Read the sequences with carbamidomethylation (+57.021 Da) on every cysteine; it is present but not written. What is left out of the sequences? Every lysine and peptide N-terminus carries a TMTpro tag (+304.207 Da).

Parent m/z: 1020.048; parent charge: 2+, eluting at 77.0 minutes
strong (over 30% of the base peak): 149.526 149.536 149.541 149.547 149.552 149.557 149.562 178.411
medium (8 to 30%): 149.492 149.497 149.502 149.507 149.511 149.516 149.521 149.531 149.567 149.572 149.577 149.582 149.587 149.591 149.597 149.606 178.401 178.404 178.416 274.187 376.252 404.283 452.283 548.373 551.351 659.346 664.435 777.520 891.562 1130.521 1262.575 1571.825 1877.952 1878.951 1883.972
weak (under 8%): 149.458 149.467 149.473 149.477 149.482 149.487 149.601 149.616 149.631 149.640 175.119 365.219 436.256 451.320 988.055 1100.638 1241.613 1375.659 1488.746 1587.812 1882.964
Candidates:
- FVLINW(+15.99)TGEGVNDVR (moderate)
Interpreted peaks: 175.119 is y1 +R; 274.187 is y2 +V; 659.346 is y6; 1262.575 is y11; 1375.659 is y12 +I; 1488.746 is y13 +L; 1587.812 is y14 +V; 452.283 is b1 +F; 551.351 is b2 +V; 664.435 is b3 +L; 777.520 is b4 +I; 891.562 is b5 +N; 1130.521 is y10-H2O

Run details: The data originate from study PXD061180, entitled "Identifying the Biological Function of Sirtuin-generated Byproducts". Biological source: Homo sapiens. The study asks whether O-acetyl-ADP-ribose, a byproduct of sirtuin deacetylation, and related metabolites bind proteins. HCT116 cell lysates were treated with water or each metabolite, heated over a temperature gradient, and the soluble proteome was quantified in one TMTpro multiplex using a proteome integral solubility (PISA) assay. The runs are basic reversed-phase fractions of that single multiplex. The sample: strain: HCT116; material: cell lysate; extract: soluble fraction after 48-58 °C heat gradient; multiplexed treatments: water control, O-acetyl-ADP-ribose, ADP-ribose, nicotinamide, NAD, AMP (1 mM each). Peptides were produced with trypsin as the protease. Acquisition: HCD on Orbitrap Fusion Lumos.